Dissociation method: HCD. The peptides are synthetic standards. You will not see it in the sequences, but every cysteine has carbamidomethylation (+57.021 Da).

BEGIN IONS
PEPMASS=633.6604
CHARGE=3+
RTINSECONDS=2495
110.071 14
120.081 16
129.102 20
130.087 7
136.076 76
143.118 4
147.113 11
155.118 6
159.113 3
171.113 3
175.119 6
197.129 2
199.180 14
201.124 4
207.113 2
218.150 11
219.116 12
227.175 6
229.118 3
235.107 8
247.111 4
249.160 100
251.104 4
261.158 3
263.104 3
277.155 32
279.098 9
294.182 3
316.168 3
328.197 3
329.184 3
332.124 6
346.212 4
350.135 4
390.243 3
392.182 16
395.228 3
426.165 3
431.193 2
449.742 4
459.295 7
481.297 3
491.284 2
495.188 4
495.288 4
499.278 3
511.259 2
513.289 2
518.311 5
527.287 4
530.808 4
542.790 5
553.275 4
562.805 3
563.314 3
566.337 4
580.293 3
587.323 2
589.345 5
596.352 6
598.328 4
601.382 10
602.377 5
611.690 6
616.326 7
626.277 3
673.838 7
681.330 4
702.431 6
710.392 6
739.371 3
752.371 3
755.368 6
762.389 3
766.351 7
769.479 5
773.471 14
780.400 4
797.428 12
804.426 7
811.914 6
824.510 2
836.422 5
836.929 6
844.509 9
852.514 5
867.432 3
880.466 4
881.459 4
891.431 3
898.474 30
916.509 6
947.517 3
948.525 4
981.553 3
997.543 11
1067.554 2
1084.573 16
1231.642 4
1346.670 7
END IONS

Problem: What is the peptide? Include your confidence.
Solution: YILYDFSVTSNHLQAK
ID confidence: 99%

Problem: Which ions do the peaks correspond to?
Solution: 147.113 = y1, 218.150 = y2, 346.212 = y3, 459.295 = y4, 596.352 = y5, 710.392 = y6, 797.428 = y7, 898.474 = y8, 449.742 = y8 2+, 997.543 = y9, 499.278 = y9 2+, 1084.573 = y10, 542.790 = y10 2+, 1231.642 = y11, 616.326 = y11 2+, 1346.670 = y12, 673.838 = y12 2+, 755.368 = y13 2+, 811.914 = y14 2+, 277.155 = b2, 390.243 = b3, 129.102 = y1-H2O, 130.087 = y1-NH3, 201.124 = y2-NH3, 328.197 = y3-H2O, 329.184 = y3-NH3, 780.400 = y7-NH3, 880.466 = y8-H2O, 1067.554 = y10-NH3, 249.160 = a2, 199.180 = internal-IL-CO, 207.113 = internal-FS-CO, 227.175 = internal-IL, 235.107 = internal-FS, 251.104 = internal-YD-CO, 263.104 = internal-DF, 279.098 = internal-YD, 332.124 = internal-DFS-H2O, 350.135 = internal-DFS, 392.182 = internal-LYD, 426.165 = internal-YDF, 110.071 = H immonium, 120.081 = F immonium, 136.076 = Y immonium

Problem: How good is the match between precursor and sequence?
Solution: That is an error of +1.0 ppm, since the calculated m/z is 633.6597.